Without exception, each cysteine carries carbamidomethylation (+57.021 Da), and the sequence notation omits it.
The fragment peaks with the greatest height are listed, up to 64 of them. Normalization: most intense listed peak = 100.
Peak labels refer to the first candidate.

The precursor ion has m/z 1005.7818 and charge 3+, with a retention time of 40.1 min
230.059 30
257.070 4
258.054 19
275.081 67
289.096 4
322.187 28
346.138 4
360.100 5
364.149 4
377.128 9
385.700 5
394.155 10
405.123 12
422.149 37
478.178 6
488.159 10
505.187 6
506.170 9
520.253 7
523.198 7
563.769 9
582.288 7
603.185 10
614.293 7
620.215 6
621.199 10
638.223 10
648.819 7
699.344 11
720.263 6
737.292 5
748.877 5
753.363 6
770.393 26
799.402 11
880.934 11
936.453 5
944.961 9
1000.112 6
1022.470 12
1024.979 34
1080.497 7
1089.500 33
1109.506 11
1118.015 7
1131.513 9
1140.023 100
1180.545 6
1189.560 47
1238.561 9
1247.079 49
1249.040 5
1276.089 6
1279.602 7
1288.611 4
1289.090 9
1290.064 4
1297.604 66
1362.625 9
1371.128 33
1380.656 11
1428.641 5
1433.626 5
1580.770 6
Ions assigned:
257.070: b2-H2O
258.054: b2-NH3
275.081: b2
289.096: CQ internal
322.187: y2
346.138: FTD-H2O internal
364.149: FTD internal
385.700: y5²⁺
394.155: a3
405.123: b3-NH3
422.149: b3
505.187: b4-H2O
506.170: b4-NH3
520.253: y8²⁺
523.198: b4
563.769: y9²⁺
614.293: y4
620.215: b5-H2O
621.199: b5-NH3
638.223: b5
648.819: y11²⁺
699.344: y12²⁺
720.263: b6-NH3
737.292: b6
748.877: y13²⁺
753.363: y5-NH3
770.393: y5
799.402: y14²⁺
880.934: y15²⁺
936.453: y16-NH3²⁺
944.961: y16²⁺
1000.112: prec-NH3³⁺
1022.470: y8-NH3
1024.979: y17²⁺
1080.497: y18-H2O²⁺
1089.500: y18²⁺
1109.506: y9-NH3
1131.513: y19-NH3²⁺
1140.023: y19²⁺
1180.545: y20-H2O²⁺
1189.560: y20²⁺
1238.561: y21-NH3²⁺
1247.079: y21²⁺
1279.602: y11-NH3
1289.090: y22-NH3²⁺
1297.604: y22²⁺
1362.625: y23-NH3²⁺
1371.128: y23²⁺
1380.656: y12-NH3
1580.770: y14-NH3
Best hit: CNFTDVTECQYTVTGLSPGDRYEFR
Est. probability: 99%
Molecular formula: C129H191N35O45S2 | Precursor mass error: +2.0 ppm | Explained intensity: 88% | Bonds covered: 18 of 24 | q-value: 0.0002

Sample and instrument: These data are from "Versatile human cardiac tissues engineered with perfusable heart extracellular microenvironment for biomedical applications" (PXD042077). The sample comes from Sus scrofa domesticus. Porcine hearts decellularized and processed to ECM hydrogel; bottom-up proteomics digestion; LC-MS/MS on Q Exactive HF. Recorded for this sample: material: decellularized heart extracellular matrix hydrogel. Protein digestion was performed with trypsin. The instrument was Q Exactive HF, and the fragmentation method was HCD.